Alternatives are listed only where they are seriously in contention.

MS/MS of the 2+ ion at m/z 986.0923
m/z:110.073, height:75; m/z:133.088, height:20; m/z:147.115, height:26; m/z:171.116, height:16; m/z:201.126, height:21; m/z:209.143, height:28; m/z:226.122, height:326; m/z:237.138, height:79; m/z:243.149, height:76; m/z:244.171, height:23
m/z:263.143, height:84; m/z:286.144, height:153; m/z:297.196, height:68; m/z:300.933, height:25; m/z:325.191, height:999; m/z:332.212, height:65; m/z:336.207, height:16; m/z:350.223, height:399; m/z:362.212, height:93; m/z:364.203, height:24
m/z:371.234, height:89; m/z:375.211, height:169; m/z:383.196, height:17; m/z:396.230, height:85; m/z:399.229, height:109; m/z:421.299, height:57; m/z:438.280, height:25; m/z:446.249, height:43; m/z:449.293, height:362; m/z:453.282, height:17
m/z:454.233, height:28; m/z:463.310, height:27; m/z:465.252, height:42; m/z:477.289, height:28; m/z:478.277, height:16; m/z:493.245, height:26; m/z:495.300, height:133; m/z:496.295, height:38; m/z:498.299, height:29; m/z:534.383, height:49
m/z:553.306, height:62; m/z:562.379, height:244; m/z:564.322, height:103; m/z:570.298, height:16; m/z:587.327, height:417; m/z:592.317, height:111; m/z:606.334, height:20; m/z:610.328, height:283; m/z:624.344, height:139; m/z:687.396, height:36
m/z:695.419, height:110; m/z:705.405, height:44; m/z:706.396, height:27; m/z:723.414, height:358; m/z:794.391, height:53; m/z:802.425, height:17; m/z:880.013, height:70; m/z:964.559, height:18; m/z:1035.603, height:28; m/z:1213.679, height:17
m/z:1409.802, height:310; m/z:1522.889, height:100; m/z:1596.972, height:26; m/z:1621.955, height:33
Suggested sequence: LVHVLPVNLALDQLAPMK (prob. 99%)
Modifications: none; Chemical formula: C91H155N23O23S; Mass error: +15.9 ppm; Explained intensity: 34%; Bonds covered: 10 of 17; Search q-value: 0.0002
Ions assigned: Imm-H 110.073, y1 147.115, b3-H2O 332.212, VHV internal 336.207, b3 350.223, y3 375.211, a4 421.299, y4 446.249, b4 449.293, PVNLA internal 495.300, a5 534.383, b5 562.379, y6 687.396, y13²⁺ 705.405, y7 802.425, y16²⁺ 880.013, y11 1213.679, y13 1409.802, y14 1522.889, b15 1596.972, y15 1621.955

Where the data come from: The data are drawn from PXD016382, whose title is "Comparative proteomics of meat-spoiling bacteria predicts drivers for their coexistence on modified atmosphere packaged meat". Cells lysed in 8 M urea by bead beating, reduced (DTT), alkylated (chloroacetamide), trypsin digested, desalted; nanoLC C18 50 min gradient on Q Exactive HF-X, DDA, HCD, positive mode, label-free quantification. Sample details: material: bacterial cells; medium: meat simulation medium; time: exponential growth phase. Digestion was done with trypsin. The fragmentation method was HCD, and the measurements were made on Q Exactive HF-X.